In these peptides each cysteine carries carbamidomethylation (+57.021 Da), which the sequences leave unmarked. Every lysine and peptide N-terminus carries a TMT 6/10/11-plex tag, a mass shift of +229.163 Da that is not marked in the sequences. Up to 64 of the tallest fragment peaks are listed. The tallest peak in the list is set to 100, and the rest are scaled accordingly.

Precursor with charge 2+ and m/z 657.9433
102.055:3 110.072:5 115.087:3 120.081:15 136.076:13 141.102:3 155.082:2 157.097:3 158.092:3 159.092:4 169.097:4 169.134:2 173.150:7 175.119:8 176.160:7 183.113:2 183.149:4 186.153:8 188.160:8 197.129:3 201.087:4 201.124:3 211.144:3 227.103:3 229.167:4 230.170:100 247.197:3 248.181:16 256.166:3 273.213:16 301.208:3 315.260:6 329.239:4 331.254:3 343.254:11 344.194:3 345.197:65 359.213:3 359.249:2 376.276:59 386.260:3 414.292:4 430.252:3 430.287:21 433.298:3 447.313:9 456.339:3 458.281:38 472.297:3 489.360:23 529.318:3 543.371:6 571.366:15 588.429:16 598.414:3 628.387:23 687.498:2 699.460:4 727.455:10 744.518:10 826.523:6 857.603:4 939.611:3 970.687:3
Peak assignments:
376.276: y1
489.360: y2
588.429: y3
687.498: y4
744.518: y5
857.603: y6
970.687: y7
345.197: b1
458.281: b2
571.366: b3
628.387: b4
727.455: b5
826.523: b6
939.611: b7
359.249: y1-NH3
430.287: a2
543.371: a3
699.460: a5
157.097: internal-GV
256.166: internal-GVV
230.170: tag ion
Putative peptide: DLIGVVLK
Probability correct: 0.99
Modifications: only the fixed ones
Elemental formula: C56[13C]8H113N11[15N]2O15
Calculated monoisotopic mass: 1313.8688 Da
Share of listed intensity explained: 65%
Backbone bonds with an ion: 7 of 7
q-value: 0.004
From protein: Uncharacterized protein (EHUX00137_LOCUS45233, A0A6T0GN10)
Location: 170-177
Observed mass: 1313.872 Da

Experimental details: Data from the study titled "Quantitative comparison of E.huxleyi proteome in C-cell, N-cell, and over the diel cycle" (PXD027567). Sample species: Emiliania huxleyi. Enzyme used for proteolysis: trypsin. The peptide ions were fragmented by HCD; the mass spectrometer was Q Exactive HF.